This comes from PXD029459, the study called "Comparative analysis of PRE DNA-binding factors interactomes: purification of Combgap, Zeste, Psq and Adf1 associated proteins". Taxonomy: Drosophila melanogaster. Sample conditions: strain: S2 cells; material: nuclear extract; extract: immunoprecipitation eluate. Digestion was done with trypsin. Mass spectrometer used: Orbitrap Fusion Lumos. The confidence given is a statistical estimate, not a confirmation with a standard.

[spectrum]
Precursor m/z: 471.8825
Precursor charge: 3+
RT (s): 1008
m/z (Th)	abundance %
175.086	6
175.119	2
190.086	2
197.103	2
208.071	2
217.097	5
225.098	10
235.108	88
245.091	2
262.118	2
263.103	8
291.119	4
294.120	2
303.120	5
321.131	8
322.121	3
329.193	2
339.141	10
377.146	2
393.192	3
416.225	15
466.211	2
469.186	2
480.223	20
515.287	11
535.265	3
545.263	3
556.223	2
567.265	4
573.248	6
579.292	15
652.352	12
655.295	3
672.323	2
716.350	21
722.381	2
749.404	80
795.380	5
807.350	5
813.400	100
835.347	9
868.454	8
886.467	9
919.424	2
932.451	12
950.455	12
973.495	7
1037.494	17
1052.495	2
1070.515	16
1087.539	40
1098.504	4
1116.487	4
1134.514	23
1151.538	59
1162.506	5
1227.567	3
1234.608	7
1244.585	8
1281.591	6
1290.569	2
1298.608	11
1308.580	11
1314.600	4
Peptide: DFNSHPHVSAM[Oxidation]R 0.99
Modifications: oxidation on M11
Chemical formula: C59H88N20O19S
Mass error: +0.1 ppm
Matched intensity: 81%
Protein: Regulatory protein zeste (z, P09956)
Residues: 99-110
Order not shown by the fragments: A10-M11
Assigned peaks: 175.119 [y1]; 393.192 [y3]; 480.223 [y4]; 579.292 [y5]; 716.350 [y6]; 813.400 [y7]; 950.455 [y8]; 1037.494 [y9]; 1151.538 [y10]; 1298.608 [y11]; 263.103 [b2]; 377.146 [b3]; 835.347 [b7]; 329.193 [y3-CH4SO]; 416.225 [y4-CH4SO]; 652.352 [y6-CH4SO]; 749.404 [y7-CH4SO]; 886.467 [y8-CH4SO]; 932.451 [y8-H2O]; 973.495 [y9-CH4SO]; 1087.539 [y10-CH4SO]; 1134.514 [y10-NH3]; 567.265 [y10-H2O^2]; 1234.608 [y11-CH4SO]; 245.091 [b2-H2O]; 235.108 [a2]; 807.350 [a7]; 466.211 [precursor-NH3^3]; 197.103 [internal-SH-CO]; 225.098 [internal-SH]; 262.118 [internal-FN]; 321.131 [internal-NSH-H2O]; 339.141 [internal-NSH]